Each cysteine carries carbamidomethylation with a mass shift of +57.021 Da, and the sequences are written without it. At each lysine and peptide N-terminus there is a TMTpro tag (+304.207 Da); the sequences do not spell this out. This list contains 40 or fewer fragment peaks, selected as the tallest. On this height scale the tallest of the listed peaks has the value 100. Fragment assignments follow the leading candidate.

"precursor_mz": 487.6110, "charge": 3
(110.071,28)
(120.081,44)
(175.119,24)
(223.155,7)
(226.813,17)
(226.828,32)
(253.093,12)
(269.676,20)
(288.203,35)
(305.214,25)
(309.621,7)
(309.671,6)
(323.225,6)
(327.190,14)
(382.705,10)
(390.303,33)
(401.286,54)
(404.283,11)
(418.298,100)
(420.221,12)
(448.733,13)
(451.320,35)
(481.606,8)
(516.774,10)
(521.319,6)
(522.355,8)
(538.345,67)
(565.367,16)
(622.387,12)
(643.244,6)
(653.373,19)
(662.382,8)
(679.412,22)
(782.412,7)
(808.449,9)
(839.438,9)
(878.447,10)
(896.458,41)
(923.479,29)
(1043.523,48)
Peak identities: y1+ at 175.119, y2+ at 288.203, y3+ at 401.286, y4+ at 538.345, y4++ at 269.676, y5+ at 653.373, y5++ at 327.190, y6+ at 782.412, y7+ at 839.438, y7++ at 420.221, y8+ at 896.458, y8++ at 448.733, y9+ at 1043.523, b1+ at 418.298, b2+ at 565.367, b3+ at 622.387, b4+ at 679.412, b5+ at 808.449, b6+ at 923.479, y4-NH3+ at 521.319, y6-H2O++ at 382.705, y8-H2O+ at 878.447, a1+ at 390.303, p-H2O+++ at 481.606, internal-DH at 253.093, immonium H at 110.071, immonium F at 120.081, intact tag at 305.214
Possible peptides:
#1 IFGGEDHIIR | 0.99
PTMs: only the fixed ones
Molecular formula: C60[13C]7H106N16[15N]2O18
Precursor neutral mass: 1459.811 Da
Order taken from the database: none

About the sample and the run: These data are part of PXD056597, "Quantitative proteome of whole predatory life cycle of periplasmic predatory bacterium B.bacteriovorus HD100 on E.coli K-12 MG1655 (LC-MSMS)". The material is from Bdellovibrio bacteriovorus HD100. Peptides were produced with trypsin as the protease. The spectra were recorded on Orbitrap Fusion Lumos.